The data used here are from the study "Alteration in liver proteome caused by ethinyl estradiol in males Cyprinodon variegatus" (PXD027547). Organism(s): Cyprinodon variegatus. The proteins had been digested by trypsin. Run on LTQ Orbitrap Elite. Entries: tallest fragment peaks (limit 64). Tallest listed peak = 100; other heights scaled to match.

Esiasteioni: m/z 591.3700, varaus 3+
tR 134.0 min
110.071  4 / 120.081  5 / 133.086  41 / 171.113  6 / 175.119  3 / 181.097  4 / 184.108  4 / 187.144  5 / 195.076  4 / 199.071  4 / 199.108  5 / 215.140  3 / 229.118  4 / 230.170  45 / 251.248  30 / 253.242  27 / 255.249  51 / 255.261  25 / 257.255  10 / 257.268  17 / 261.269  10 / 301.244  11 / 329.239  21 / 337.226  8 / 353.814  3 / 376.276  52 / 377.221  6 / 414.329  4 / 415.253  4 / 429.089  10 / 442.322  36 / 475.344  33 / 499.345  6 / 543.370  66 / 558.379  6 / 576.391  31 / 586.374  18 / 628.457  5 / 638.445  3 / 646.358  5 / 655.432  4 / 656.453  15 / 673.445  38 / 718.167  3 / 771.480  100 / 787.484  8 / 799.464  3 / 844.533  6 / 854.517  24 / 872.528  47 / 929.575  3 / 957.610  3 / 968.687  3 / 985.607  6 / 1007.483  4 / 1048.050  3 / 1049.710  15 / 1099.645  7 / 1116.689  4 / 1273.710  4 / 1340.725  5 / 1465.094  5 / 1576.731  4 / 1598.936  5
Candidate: (tmt)-VLTIDTINPTVK(tmt)
Estimated confidence: 0.99
Formula: C75[13C]8H144N16[15N]2O23; Calculated monoisotopic mass: 1771.0861 Da; Explained intensity: 63%; Bonds covered: 11 of 11; Protein: alanine transaminase (A0A3Q2EGZ6); Residues: 40-51; Protein's organism: Cyprinodon variegatus; Precursor neutral mass: 1771.088 Da; Order not fixed by the main ion series: none
Peak labels:
mz,ion
376.276,y1 +K(tmt)
475.344,y2 +V
576.391,y3 +T
673.445,y4 +P
337.226,y4²⁺
787.484,y5 +N
329.239,b1 +(tmt)-V
442.322,b2 +L
543.370,b3 +T
656.453,b4 +I
771.480,b5 +D
872.528,b6 +T
985.607,b7 +I
1099.645,b8 +N
558.379,y3-H2O
655.432,y4-H2O
638.445,b4-H2O
854.517,b6-H2O
301.244,a1
414.329,a2
628.457,a4
844.533,a6
171.113,int(PT-CO)
181.097,int(PT-H2O)
187.144,int(LT-CO)
199.108,int(PT)
215.140,int(LT)
229.118,int(ID)
230.170,intact tag